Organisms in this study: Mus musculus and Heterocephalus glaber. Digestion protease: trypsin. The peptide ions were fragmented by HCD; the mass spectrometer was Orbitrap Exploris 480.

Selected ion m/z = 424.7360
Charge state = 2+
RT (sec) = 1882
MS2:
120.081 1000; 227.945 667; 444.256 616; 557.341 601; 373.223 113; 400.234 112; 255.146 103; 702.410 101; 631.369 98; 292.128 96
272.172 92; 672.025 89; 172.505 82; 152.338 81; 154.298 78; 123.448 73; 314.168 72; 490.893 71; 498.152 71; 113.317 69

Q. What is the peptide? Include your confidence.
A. SGFLATPR
Confidence: 0.99
Could also be: none

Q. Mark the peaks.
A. 120.08 imm F, 444.26 y4, 557.34 y5, 373.22 y3, 255.15 y2-NH3, 292.13 b3, 272.17 y2

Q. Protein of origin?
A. Perilipin-1 isoform X1 (Plin1, A0AAX6PJC5, Heterocephalus glaber), residues 597 to 604.

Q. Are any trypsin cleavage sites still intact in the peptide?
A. None.